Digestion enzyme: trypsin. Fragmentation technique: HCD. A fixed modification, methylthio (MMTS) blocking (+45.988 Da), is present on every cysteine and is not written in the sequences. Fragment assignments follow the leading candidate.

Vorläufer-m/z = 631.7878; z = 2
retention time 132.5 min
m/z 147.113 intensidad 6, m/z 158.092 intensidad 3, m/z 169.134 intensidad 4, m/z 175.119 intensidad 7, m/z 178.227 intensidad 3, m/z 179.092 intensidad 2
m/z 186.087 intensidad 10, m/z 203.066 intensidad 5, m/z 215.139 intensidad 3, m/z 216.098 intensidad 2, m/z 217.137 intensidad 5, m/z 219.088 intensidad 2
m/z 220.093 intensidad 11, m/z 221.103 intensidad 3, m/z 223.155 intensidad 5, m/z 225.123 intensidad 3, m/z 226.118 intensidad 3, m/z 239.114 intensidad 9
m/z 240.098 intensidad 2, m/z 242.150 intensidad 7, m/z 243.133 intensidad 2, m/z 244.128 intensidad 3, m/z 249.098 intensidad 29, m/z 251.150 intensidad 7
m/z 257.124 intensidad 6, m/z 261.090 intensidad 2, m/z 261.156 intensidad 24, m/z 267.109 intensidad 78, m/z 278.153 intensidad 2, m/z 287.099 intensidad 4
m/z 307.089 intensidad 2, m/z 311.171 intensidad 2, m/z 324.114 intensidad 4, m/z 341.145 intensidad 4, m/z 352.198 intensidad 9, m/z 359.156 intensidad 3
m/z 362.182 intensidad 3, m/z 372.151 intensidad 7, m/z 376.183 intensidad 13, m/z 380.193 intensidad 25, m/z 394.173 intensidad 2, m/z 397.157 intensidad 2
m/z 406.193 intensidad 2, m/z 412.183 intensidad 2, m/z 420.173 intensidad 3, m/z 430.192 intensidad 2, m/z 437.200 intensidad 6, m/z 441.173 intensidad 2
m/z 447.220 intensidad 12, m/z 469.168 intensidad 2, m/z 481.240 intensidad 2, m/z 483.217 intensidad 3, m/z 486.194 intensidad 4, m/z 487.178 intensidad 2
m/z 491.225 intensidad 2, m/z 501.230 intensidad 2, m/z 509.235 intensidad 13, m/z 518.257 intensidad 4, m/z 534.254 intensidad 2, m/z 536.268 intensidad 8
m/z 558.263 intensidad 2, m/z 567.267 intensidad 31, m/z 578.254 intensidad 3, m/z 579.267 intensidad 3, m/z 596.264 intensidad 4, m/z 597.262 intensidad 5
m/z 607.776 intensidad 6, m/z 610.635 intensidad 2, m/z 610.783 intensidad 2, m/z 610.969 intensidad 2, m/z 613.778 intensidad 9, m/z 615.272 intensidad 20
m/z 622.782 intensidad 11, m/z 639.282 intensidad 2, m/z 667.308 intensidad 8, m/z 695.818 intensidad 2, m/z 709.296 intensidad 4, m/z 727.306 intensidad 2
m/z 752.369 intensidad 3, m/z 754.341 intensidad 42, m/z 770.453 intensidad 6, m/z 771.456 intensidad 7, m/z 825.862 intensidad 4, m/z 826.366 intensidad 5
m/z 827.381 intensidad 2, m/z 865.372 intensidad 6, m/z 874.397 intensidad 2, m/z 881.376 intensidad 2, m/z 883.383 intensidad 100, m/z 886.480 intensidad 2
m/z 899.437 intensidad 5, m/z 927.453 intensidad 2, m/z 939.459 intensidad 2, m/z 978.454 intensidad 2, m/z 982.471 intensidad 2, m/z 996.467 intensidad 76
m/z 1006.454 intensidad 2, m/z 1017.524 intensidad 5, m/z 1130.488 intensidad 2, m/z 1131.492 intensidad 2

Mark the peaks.
175.119 → y1
324.114 → y2
437.200 → y3
536.268 → y4
667.308 → y5
754.341 → y6
883.383 → y7
996.467 → y8
567.267 → y9(2+)
267.109 → b2
380.193 → b3
509.235 → b4
596.264 → b5
727.306 → b6
939.459 → b8
158.092 → y1-NH3
307.089 → y2-NH3
420.173 → y3-NH3
518.257 → y4-H2O
865.372 → y7-H2O
978.454 → y8-H2O
558.263 → y9-H2O(2+)
249.098 → b2-H2O
362.182 → b3-H2O
491.225 → b4-H2O
578.254 → b5-H2O
709.296 → b6-H2O
239.114 → a2
352.198 → a3
481.240 → a4
622.782 → precursor-H2O(2+)
215.139 → LE-CO internal
223.155 → HL-CO internal
225.123 → LE-H2O internal
243.133 → LE internal
251.150 → HL internal

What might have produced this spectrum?
1) [Acetyl]-SHLESMVLCR [firm]

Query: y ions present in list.
y1, y2, y3, y4, y5, y6, y7, y8 and y9.

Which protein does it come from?
Origin recognition complex subunit 5 (Orc5, Q9WUV0), residues 2 to 11.